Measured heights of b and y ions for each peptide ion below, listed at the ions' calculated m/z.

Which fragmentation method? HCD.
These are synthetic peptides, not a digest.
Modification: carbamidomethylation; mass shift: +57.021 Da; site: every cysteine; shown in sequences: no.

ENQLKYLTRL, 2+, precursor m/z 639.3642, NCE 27
132.102 29 y1
244.093 114 b2
288.203 86 y2
372.151 457 b3
389.251 200 y3
485.235 171 b4
502.335 314 y4
517.821 171 y8++
573.817 400 b9++
574.843 400 y9++
665.398 999 y5
776.394 57 b6
793.493 685 y6
906.577 342 y7
1034.636 86 y8

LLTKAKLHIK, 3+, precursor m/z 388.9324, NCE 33
147.113 559 y1
199.132 50 y3++
227.175 130 b2
260.197 290 y2
328.229 30 b6++
397.256 390 y3
419.287 390 y7++
453.300 70 b8++
469.811 549 y8++
510.340 220 y4
526.353 330 y9++
527.355 50 b5
638.435 290 y5
709.472 999 y6
837.567 250 y7
938.615 80 y8

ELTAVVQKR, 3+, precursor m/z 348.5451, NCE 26
152.111 20 y2++
175.119 70 y1
216.140 30 y3++
243.134 20 b2
265.674 300 y4++
303.214 80 y2
315.208 709 y5++
350.727 779 y6++
401.251 999 y7++
431.272 240 y3
457.793 30 y8++
530.341 350 y4
629.409 200 y5
700.446 40 y6

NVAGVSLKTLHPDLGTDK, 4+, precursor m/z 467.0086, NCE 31
147.113 420 y1
214.119 210 b2
262.140 80 y2
285.156 20 b3
363.187 40 y3
373.190 999 y7++
408.891 30 y11+++
420.209 80 y4
441.246 270 b5
441.719 110 y8++
446.586 30 y12+++
475.596 340 y13+++
498.261 20 y9++
508.619 120 y14+++
527.626 380 y15+++
533.293 250 y5
548.785 110 y10++
551.305 839 y16+++
584.328 30 y17+++
612.833 200 y11++
641.362 30 b7
648.320 140 y6
669.375 100 y12++
712.891 280 y13++
745.373 430 y7
762.425 40 y14++
790.936 60 y15++
826.454 50 y16++
882.432 60 y8
995.516 30 y9
1096.563 50 y10
1224.658 10 y11

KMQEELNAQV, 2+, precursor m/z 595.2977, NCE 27
118.086 140 y1
246.145 330 y2
260.143 70 b2
317.182 100 y3
323.647 30 b5++
380.189 60 b6++
388.201 190 b3
437.210 290 b7++
472.729 769 b8++
517.244 160 b4
536.758 50 b9++
646.286 430 b5
759.371 719 b6
873.413 939 b7
944.451 999 b8
1072.509 310 b9

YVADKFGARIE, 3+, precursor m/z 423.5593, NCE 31
148.060 60 y1
261.145 20 y2
263.139 130 b2
346.690 20 y6++
391.198 30 b7++
410.737 400 y7++
417.246 50 y3
468.251 210 y8++
488.283 90 y4
503.769 679 y9++
504.767 80 b9++
545.304 999 y5
553.304 380 y10++
561.309 40 b10++
692.373 939 y6
820.468 90 y7
935.495 50 y8
1006.532 20 y9

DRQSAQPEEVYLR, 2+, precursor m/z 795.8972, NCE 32
175.119 170 y1
272.135 60 b2
288.203 30 y2
451.266 40 y3
487.226 20 b4
521.233 70 b9++
550.335 130 y4
558.263 40 b5
570.768 30 b10++
679.377 80 y5
686.322 120 b6
738.384 999 y12++
905.473 260 y7
912.417 70 b8
1033.531 70 y8
1041.460 140 b9
1104.568 50 y9
1140.528 70 b10
1191.600 80 y10
1303.591 40 b11
1319.659 80 y11
1416.675 100 b12